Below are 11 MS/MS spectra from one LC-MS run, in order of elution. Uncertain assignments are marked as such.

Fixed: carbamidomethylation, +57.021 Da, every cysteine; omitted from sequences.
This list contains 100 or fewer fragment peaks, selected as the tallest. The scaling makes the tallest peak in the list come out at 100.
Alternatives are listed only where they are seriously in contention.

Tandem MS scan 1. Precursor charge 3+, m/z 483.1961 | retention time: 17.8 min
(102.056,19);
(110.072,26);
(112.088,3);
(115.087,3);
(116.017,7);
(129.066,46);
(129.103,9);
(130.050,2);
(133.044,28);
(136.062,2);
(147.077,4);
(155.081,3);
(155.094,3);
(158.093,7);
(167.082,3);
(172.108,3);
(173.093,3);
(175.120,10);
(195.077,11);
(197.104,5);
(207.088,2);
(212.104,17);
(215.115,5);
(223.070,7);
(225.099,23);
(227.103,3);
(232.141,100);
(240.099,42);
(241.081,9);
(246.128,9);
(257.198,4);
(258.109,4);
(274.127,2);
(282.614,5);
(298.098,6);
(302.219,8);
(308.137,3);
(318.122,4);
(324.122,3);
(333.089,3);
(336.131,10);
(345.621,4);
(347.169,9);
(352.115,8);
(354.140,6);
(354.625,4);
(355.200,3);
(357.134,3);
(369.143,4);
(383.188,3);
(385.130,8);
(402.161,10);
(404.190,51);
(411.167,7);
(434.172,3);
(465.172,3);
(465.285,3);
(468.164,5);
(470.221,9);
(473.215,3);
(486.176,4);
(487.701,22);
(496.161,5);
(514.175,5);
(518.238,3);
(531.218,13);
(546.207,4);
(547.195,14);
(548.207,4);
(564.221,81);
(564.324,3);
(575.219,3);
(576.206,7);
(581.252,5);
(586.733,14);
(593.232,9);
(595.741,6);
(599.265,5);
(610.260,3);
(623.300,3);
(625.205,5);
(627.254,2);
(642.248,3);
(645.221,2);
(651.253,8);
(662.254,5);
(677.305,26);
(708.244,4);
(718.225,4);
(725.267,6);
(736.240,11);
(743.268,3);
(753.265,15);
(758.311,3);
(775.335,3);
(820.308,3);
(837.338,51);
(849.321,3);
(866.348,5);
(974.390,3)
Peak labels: 102.056 a1 | 110.072 Imm-H | 112.088 Imm-R-NH3 | 133.044 Imm-C(cam) | 158.093 y1-NH3 | 175.120 y1 | 197.104 int SH-CO | 207.088 int SH-H2O | 215.115 y2-NH3 | 225.099 int SH | 232.141 y2 | 240.099 b2-H2O | 241.081 b2-NH3 | 258.109 b2 | 282.614 y5++ | 298.098 int HC | 333.089 int CGN[Deamidated] | 336.131 int ESH-H2O | 347.169 y3 | 354.140 int ESH | 369.143 b3-H2O | 385.130 int SHC | 404.190 y4 | 434.172 b7-NH3++ | 487.701 y8++ | 514.175 int ESHC | 531.218 y9++ | 547.195 y5-NH3 | 564.221 y5 | 586.733 y10-H2O++ | 593.232 b5-H2O | 595.741 y10++ | 651.253 y11-NH3++ | 677.305 y6 | 753.265 b6-H2O | 820.308 y7-NH3 | 837.338 y7 | 866.348 b7-H2O | 974.390 y8
Top candidate: EQESHCICGN[Deamidated]GR (99%)
Formula: C54H86N20O23S2
Precursor error: +3.4 ppm
Backbone bonds with an ion: 10 of 11
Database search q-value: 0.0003

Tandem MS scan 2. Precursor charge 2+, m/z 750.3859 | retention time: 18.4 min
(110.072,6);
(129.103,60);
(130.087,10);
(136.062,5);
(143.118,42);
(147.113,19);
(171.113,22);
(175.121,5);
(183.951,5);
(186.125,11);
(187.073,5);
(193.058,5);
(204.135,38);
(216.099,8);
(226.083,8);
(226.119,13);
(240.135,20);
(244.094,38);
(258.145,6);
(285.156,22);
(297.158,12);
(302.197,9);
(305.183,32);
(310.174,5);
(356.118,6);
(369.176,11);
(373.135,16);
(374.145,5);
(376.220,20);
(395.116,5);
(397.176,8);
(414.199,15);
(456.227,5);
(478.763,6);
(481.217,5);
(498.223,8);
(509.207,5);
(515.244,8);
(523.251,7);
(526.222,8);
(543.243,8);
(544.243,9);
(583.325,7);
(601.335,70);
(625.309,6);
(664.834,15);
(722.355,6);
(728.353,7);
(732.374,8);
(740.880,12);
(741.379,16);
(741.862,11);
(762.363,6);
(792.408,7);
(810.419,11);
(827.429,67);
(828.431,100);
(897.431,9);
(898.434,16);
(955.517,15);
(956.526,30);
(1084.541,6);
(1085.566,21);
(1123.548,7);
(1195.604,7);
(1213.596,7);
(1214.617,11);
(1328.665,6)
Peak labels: 129.103 y1-H2O | 130.087 y1-NH3 | 143.118 a2 | 147.113 y1 | 171.113 b2 | 186.125 y2-H2O | 204.135 y2 | 216.099 int NE-CO | 226.083 int NE-H2O | 226.119 int PQ | 240.135 int EK-H2O | 244.094 int NE | 258.145 int EK | 285.156 b3 | 297.158 int PQA | 305.183 y3 | 373.135 int NEE | 376.220 y4 | 397.176 b4-NH3 | 414.199 b4 | 515.244 a5 | 523.251 int PEPQA | 543.243 b5 | 544.243 b5 isotope | 583.325 y6-H2O | 601.335 y6 | 827.429 y8 | 828.431 y8 isotope | 897.431 b8 | 898.434 b8 isotope | 955.517 y9 | 956.526 y9 isotope | 1195.604 y11-H2O | 1213.596 y11
Top candidate: GLNEEKPEPQATGK at M+2 (99%)
Formula: C63H104N18O24
Backbone bonds with an ion: 10 of 13
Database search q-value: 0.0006

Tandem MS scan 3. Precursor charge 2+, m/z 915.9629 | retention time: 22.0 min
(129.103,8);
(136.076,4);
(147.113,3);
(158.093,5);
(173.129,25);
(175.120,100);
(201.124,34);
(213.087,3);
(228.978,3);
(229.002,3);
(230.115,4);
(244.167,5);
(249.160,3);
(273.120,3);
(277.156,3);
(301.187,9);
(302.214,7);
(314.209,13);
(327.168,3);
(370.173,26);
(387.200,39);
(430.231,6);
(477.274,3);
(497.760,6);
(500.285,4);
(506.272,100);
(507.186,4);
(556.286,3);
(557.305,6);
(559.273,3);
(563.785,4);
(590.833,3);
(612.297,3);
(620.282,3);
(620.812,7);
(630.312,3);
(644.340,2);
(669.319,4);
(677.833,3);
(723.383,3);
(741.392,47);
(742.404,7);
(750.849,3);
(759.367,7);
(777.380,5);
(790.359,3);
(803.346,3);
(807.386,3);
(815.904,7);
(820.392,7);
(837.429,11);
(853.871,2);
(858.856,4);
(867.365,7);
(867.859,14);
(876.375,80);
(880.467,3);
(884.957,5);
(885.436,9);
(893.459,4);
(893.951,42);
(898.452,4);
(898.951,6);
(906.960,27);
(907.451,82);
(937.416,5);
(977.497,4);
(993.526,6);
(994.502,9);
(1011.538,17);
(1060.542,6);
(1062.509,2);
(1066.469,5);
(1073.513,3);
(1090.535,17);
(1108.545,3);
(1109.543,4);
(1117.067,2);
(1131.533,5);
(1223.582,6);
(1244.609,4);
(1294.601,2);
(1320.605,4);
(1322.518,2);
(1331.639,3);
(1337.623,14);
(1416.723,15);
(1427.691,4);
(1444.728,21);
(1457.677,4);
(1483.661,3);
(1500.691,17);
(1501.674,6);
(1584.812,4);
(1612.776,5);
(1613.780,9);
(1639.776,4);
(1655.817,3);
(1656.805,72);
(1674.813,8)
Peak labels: 136.076 Imm-Y | 158.093 y1-NH3 | 173.129 a2 | 175.120 y1 | 201.124 b2 | 213.087 int PD | 249.160 int IY-CO | 273.120 y2-NH3 | 277.156 int IY | 314.209 b3 | 370.173 y3-NH3 | 387.200 y3 | 477.274 b4 | 497.760 y9-NH3++ | 500.285 y4 | 506.272 y9++ | 507.186 int YNNN[Deamidated] | 557.305 y5 | 563.785 y10++ | 612.297 y11-NH3++ | 620.812 y11++ | 644.340 y6 | 669.319 y12-NH3++ | 677.833 y12++ | 723.383 y7-H2O | 741.392 y7 | 750.849 y13-NH3++ | 759.367 y13++ | 807.386 y14-NH3++ | 815.904 y14++ | 820.392 b7 | 880.467 y8-NH3 | 906.960 prec-H2O++ | 907.451 prec-NH3++ | 993.526 y9-H2O | 994.502 y9-NH3 | 1011.538 y9 | 1073.513 b9-NH3 | 1090.535 b9 | 1108.545 y10-H2O | 1109.543 y10-NH3 | 1223.582 y11-NH3 | 1331.639 b12 | 1337.623 y12-NH3 | 1416.723 a13 | 1427.691 b13-NH3 | 1444.728 b13 | 1500.691 y13-NH3 | 1613.780 y14-NH3 | 1639.776 b15-NH3 | 1656.805 b15
Top candidate: TVIYNNN[Deamidated]NRPSGIPDR (99%)
Formula: C77H123N25O27
Precursor error: +5.0 ppm
Backbone bonds with an ion: 12 of 15
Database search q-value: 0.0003

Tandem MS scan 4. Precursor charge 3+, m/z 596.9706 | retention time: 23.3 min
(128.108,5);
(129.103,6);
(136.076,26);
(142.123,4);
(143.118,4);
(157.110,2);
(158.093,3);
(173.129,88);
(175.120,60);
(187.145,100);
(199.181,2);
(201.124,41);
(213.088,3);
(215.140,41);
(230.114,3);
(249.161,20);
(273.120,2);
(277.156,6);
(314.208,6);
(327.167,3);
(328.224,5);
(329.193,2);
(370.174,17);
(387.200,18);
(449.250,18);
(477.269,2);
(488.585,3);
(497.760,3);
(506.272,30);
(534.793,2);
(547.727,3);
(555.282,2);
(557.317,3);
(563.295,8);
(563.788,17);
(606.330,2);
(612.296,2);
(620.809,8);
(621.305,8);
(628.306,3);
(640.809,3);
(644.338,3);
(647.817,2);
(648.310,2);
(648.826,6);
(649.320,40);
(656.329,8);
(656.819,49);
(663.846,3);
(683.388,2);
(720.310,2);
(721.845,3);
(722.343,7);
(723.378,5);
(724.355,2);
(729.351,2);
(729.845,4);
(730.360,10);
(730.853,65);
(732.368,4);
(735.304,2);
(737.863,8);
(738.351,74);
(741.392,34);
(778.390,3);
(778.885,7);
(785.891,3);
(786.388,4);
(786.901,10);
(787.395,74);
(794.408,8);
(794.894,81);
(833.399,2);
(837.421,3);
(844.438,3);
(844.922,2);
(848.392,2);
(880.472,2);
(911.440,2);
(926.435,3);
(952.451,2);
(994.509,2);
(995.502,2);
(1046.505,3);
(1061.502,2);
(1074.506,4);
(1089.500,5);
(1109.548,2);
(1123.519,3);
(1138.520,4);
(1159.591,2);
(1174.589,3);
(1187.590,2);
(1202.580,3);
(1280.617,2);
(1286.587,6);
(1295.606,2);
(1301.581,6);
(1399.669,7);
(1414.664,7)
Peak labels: no assignments
Top candidate: none found

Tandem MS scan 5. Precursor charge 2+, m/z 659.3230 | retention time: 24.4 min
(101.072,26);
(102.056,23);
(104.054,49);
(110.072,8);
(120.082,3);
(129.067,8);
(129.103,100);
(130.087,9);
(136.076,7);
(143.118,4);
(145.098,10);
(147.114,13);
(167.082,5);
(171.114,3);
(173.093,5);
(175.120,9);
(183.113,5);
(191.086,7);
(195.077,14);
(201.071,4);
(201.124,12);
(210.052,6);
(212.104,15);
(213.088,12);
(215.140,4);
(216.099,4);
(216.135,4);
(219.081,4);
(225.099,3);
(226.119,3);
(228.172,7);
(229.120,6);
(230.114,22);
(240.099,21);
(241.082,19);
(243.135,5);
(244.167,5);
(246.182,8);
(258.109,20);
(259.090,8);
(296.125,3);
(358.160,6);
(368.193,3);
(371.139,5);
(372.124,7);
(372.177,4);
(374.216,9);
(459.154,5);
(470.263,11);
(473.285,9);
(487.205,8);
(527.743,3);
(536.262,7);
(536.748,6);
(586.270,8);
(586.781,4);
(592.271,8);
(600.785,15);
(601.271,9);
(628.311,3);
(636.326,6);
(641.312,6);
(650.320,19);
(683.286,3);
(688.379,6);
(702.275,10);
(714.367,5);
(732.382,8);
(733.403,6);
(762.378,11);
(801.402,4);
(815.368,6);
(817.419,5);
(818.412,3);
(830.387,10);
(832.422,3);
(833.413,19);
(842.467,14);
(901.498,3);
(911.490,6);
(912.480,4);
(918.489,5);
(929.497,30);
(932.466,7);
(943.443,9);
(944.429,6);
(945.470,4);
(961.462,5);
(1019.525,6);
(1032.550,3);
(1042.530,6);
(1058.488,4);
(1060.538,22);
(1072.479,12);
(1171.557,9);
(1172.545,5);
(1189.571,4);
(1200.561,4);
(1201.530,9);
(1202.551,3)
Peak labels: 101.072 a1 | 102.056 Imm-E | 104.054 Imm-M | 129.103 y1-H2O | 130.087 y1-NH3 | 147.114 y1 | 228.172 y2-H2O | 230.114 a2 | 240.099 b2-H2O | 241.082 b2-NH3 | 246.182 y2 | 258.109 b2 | 358.160 int DLE | 371.139 b3-H2O | 372.124 b3-NH3 | 459.154 b4-NH3 | 586.270 b10++ | 586.781 y10-NH3++ | 650.320 prec-H2O++ | 702.275 b6-NH3 | 714.367 y6 | 815.368 b7-NH3 | 842.467 y7 | 911.490 y8-H2O | 912.480 y8-NH3 | 929.497 y8 | 1042.530 y9-H2O | 1060.538 y9 | 1171.557 y10-H2O | 1172.545 y10-NH3 | 1189.571 y10
Top candidate: QEMSKDLEE[Dehydrated]VK (35%) or QEMSKDLE[Dehydrated]EVK (35%) or QEMSKD[Dehydrated]LEEVK (20%)
These differ only in where the modification sits.

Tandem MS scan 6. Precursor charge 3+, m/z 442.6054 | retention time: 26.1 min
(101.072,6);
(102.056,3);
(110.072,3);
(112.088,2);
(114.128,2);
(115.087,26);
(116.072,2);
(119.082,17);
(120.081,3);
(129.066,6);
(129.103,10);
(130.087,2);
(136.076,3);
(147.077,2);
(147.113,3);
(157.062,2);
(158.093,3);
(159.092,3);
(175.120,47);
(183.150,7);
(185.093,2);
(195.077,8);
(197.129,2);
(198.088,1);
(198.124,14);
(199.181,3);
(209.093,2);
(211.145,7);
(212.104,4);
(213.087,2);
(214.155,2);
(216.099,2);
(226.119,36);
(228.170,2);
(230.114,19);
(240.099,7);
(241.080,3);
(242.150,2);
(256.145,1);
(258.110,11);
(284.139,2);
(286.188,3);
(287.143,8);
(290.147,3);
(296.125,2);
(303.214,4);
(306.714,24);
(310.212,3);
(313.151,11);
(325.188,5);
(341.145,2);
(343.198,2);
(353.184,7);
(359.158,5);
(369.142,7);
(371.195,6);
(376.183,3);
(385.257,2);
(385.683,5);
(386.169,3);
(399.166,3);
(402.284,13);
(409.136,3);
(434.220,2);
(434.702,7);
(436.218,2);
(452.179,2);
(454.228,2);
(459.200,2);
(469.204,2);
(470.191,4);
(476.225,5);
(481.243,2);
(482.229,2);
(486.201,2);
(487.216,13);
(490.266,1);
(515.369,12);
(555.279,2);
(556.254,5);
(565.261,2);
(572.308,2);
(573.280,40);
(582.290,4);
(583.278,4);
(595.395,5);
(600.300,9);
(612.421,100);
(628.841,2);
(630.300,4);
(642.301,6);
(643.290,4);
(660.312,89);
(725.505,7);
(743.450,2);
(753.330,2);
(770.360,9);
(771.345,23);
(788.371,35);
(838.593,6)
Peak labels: 101.072 Imm-Q | 102.056 Imm-E | 112.088 Imm-R-NH3 | 158.093 y1-NH3 | 175.120 y1 | 212.104 b2-H2O | 213.087 b2-NH3 | 230.114 b2 | 286.188 y2-NH3 | 303.214 y2 | 306.714 y5++ | 310.212 int PLV | 341.145 b3-H2O | 353.184 int EQL-H2O | 359.158 b3 | 371.195 int EQL | 385.257 y3-NH3 | 386.169 int QEQ | 402.284 y3 | 469.204 b4-H2O | 470.191 b4-NH3 | 487.216 b4 | 515.369 y4 | 572.308 a5 | 582.290 b5-H2O | 583.278 b5-NH3 | 595.395 y5-NH3 | 600.300 b5 | 612.421 y5 | 725.505 y6 | 838.593 y7
Top candidate: TQEQLIPLVKR at M+1 (99%)
Formula: C59H105N17O17
Backbone bonds with an ion: 9 of 10
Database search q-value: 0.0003

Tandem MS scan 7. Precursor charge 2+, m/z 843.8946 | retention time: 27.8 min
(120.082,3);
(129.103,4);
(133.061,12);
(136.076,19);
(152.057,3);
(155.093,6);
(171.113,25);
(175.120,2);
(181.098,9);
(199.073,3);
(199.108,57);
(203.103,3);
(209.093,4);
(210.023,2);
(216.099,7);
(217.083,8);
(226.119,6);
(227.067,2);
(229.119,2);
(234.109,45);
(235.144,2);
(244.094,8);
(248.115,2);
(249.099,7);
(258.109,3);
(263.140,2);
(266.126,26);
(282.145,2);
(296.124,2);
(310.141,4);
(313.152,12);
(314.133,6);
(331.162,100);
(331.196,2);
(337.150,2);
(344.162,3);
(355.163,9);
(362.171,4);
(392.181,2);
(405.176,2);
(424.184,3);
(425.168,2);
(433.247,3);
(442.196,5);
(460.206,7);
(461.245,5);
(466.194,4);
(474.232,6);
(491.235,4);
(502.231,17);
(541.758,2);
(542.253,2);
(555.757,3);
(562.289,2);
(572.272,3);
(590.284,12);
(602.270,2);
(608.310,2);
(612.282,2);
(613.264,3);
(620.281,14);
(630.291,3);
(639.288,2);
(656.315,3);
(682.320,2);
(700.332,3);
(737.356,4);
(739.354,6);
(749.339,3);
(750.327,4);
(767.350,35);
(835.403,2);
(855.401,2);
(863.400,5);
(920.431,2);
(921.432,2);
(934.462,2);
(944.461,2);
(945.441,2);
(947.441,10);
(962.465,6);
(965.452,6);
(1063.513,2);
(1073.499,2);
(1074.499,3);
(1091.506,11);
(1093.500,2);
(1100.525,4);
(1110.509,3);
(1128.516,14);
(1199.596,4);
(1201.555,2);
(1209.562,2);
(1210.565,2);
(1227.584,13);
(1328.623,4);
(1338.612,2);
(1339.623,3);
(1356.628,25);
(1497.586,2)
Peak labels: 120.082 Imm-F | 133.061 y1 | 136.076 Imm-Y | 171.113 int PT-CO | 181.098 int PT-H2O | 199.108 int PT | 216.099 y2-H2O | 217.083 y2-NH3 | 226.119 int QP | 229.119 int VE | 234.109 y2 | 235.144 int YV-CO | 248.115 b2-H2O | 249.099 b2-NH3 | 258.109 int QE | 263.140 int YV | 266.126 b2 | 313.152 y3-H2O | 314.133 y3-NH3 | 331.162 y3 | 337.150 int PQE-H2O | 344.162 int PTY-H2O | 355.163 int PQE | 362.171 int PTY | 392.181 int YVE | 405.176 int QEF | 442.196 y4-H2O | 460.206 y4 | 461.245 int PTYV | 491.235 b4 | 502.231 int PQEF | 542.253 y5-NH3 | 555.757 b9-H2O++ | 590.284 int PTYVE | 602.270 b5-H2O | 620.281 b5 | 700.332 int PQEFPT | 739.354 a6 | 749.339 b6-H2O | 750.327 b6-NH3 | 767.350 b6 | 920.431 y8 | 921.432 y8 isotope | 947.441 b8-H2O | 965.452 b8 | 1100.525 a9 | 1110.509 b9-H2O | 1128.516 b9 | 1199.596 a10 | 1210.565 b10-NH3 | 1227.584 b10 | 1328.623 a11 | 1338.612 b11-H2O | 1356.628 b11
Top candidate: HQPQEFPTYVEPTN (99%)
Formula: C76H107N19O25
Precursor error: +3.6 ppm
Backbone bonds with an ion: 10 of 13
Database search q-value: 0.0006

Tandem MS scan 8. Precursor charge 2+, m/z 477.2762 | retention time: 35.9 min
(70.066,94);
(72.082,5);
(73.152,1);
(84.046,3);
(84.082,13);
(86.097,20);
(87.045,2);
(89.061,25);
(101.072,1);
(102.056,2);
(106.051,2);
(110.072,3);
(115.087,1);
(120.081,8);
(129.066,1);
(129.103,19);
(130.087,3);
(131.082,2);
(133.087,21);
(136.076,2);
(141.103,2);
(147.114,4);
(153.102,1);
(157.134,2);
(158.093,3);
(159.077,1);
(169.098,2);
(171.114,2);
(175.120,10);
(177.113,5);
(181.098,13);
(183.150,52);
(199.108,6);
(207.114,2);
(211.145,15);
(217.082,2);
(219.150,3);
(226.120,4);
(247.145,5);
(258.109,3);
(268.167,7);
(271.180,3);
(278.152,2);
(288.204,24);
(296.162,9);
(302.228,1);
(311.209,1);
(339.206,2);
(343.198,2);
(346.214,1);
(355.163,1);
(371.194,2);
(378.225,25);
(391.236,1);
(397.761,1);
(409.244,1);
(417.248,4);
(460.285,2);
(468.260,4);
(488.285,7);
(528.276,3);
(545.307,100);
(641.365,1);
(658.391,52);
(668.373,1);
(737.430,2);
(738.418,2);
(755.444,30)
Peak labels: 70.066 Imm-P | 72.082 Imm-V | 84.046 Imm-E-H2O | 86.097 Imm-L/I | 101.072 int GA-CO | 102.056 Imm-E | 129.066 int GA | 141.103 int AP-CO | 158.093 y1-NH3 | 169.098 int AP | 171.114 a2 | 175.120 y1 | 181.098 b2-H2O | 183.150 int PL-CO | 199.108 b2 | 211.145 int PL | 258.109 int GAE | 268.167 a3 | 271.180 y2-NH3 | 278.152 b3-H2O | 288.204 y2 | 296.162 b3 | 339.206 int APLG | 371.194 int LGAE | 378.225 y7++ | 391.236 b4-H2O | 409.244 b4 | 417.248 y3 | 488.285 y4 | 528.276 y5-NH3 | 545.307 y5 | 641.365 y6-NH3 | 658.391 y6 | 737.430 y7-H2O | 738.418 y7-NH3 | 755.444 y7
Top candidate: [Formyl]-VAPLGAELR (80%)

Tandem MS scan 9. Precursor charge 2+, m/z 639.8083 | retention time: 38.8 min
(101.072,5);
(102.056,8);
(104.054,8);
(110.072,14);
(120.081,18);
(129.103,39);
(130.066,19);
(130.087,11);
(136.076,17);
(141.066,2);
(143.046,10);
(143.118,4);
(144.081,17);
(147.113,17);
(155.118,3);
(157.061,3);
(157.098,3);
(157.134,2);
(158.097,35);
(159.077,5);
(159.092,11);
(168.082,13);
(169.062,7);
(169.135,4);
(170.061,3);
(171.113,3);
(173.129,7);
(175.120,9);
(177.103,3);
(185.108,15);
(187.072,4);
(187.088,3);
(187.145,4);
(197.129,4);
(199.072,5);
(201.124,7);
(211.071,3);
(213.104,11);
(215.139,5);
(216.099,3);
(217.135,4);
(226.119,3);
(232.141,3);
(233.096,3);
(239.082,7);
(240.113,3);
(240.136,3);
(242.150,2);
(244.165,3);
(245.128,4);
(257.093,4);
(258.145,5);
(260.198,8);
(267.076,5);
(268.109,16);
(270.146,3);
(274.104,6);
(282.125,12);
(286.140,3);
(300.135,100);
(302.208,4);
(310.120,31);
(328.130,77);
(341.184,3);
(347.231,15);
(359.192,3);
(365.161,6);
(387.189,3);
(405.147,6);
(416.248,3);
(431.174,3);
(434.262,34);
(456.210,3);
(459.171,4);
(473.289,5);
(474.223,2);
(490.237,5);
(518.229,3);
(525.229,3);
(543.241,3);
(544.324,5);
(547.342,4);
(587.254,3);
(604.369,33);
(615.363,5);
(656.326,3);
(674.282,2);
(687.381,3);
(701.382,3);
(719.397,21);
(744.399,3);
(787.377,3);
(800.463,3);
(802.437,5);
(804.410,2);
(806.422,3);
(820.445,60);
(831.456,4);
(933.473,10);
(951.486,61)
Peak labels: 104.054 Imm-M | 129.103 y1-H2O | 130.087 y1-NH3 | 143.118 int GI-CO | 147.113 y1 | 159.092 Imm-W | 171.113 int GI | 173.129 int IS-CO | 201.124 int IS | 233.096 int MT | 240.136 int GIS-H2O | 258.145 int GIS | 260.198 y2 | 274.104 int TDG | 286.140 int DGI | 300.135 a2 | 310.120 b2-H2O | 328.130 b2 | 347.231 y3 | 387.189 int TDGI | 405.147 int MTDG | 416.248 y4-H2O | 431.174 a3 | 434.262 y4 | 459.171 b3 | 547.342 y5 | 604.369 y6 | 701.382 y7-H2O | 719.397 y7 | 802.437 y8-H2O | 820.445 y8 | 933.473 y9-H2O | 951.486 y9
Top candidate: [Delta:H(2)C(2)]-DWMTDGISSLK (75%)

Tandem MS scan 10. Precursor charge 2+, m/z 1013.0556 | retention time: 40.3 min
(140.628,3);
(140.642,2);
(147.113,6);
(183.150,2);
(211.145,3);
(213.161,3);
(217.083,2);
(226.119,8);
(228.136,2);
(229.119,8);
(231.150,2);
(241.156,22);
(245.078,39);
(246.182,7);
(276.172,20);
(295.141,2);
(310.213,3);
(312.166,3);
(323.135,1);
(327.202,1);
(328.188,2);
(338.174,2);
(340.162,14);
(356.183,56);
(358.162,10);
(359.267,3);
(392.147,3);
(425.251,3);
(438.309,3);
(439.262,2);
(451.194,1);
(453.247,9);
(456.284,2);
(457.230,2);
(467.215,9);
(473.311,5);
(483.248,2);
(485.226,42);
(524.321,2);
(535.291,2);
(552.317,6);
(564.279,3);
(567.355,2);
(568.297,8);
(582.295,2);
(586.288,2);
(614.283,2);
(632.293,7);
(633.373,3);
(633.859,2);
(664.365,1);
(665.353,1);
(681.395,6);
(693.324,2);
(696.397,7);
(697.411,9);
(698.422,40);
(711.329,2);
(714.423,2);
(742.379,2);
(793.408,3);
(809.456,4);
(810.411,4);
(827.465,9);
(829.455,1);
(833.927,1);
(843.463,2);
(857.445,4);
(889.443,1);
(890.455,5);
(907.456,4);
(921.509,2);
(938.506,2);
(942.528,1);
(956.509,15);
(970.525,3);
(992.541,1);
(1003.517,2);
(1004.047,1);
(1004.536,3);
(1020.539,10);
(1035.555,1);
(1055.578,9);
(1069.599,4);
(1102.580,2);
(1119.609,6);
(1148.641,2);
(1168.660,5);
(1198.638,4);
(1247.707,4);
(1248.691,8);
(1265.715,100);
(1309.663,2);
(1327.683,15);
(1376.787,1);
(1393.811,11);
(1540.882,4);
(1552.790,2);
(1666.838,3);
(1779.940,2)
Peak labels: 147.113 y1 | 183.150 int PL-CO | 211.145 int PL | 213.161 a2 | 217.083 int DE-CO | 226.119 int PQ | 228.136 int NL | 229.119 int LD | 241.156 b2 | 245.078 int DE | 246.182 y2 | 276.172 int FK | 310.213 int PLV | 327.202 int NLV | 328.188 a3 | 338.174 b3-H2O | 340.162 int PQN | 356.183 b3 | 358.162 int LDE | 359.267 y3 | 392.147 int DEF | 438.309 int KPLV | 453.247 int PQNL | 456.284 y4-NH3 | 457.230 a4 | 467.215 b4-H2O | 473.311 y4 | 485.226 b4 | 552.317 int PQNLV | 568.297 int PLVEE | 614.283 b5-H2O | 632.293 b5 | 665.353 int PLVEEP | 681.395 y6-NH3 | 697.411 y12++ | 698.422 y6 | 742.379 b6-H2O | 809.456 y7-H2O | 827.465 y7 | 833.927 b14++ | 857.445 b7 | 938.506 y8-H2O | 942.528 a8 | 956.509 y8 | 970.525 b8 | 1004.047 prec-H2O++ | 1004.536 prec-NH3++ | 1055.578 y9 | 1069.599 b9 | 1168.660 y10 | 1198.638 b10 | 1247.707 y11-H2O | 1248.691 y11-NH3 | 1265.715 y11 | 1309.663 b11-H2O | 1327.683 b11 | 1376.787 y12-NH3 | 1393.811 y12 | 1540.882 y13 | 1552.790 b13 | 1666.838 b14
Top candidate: [Formyl]-VLDEFKPLVEEPQNLVK (85%)
Formula: C93H149N21O29
Precursor error: +6.7 ppm
Backbone bonds with an ion: 14 of 16
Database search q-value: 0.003

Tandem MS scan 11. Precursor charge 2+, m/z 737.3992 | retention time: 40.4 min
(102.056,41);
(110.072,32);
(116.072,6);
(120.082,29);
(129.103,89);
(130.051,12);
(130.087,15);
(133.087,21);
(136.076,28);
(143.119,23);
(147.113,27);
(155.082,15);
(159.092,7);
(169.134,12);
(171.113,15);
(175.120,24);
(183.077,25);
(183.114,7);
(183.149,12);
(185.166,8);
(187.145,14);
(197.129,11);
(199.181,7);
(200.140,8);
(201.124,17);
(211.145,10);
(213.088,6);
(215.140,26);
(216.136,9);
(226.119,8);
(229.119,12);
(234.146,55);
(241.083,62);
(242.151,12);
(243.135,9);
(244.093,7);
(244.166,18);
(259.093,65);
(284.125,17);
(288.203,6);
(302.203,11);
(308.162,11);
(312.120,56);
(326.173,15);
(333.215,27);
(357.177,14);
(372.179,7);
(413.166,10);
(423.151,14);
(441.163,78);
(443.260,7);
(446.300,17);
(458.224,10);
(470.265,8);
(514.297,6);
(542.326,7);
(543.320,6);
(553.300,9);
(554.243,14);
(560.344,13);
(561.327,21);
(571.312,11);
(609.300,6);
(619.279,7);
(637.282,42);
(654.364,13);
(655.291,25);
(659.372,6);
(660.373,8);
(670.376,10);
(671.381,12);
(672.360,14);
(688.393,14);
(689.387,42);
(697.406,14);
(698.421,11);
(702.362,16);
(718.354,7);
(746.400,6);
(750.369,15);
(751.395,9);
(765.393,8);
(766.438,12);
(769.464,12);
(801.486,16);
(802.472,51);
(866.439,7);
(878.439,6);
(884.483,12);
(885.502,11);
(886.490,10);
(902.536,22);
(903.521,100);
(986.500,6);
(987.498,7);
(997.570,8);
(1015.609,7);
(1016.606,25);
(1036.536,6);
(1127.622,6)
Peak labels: 102.056 Imm-E | 129.103 y1-H2O | 130.087 y1-NH3 | 147.113 y1 | 183.077 b2-NH3 | 216.136 y2-H2O | 234.146 y2 | 312.120 b3-NH3 | 333.215 y3 | 357.177 int LQN[Deamidated] | 372.179 int EEL | 441.163 b4-NH3 | 443.260 y8-H2O++ | 446.300 y4 | 458.224 int TLQN[Deamidated] | 470.265 int LQN[Deamidated]L | 543.320 y5-H2O | 554.243 b5-NH3 | 561.327 y5 | 655.291 b6-NH3 | 671.381 y6-H2O | 672.360 y6-NH3 | 689.387 y6 | 802.472 y7 | 885.502 y8-H2O | 886.490 y8-NH3 | 903.521 y8 | 1016.606 y9
Top candidate: QAEELTLQN[Deamidated]LVSK (85%) or QAEELTLQ[Deamidated]NLVSK (10%)
These differ only in where the modification sits.
Formula: C63H108N16O24
Precursor error: +7.9 ppm
Backbone bonds with an ion: 9 of 12
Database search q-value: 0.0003

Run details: The sample was taken from Ursus arctos arctos. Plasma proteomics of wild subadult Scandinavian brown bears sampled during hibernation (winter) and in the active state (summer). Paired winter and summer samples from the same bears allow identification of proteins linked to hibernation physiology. Sample conditions: material: blood plasma (EDTA); extract: 50K MWCO filter permeate. Digest: trypsin. These are HCD spectra acquired on Q Exactive HF.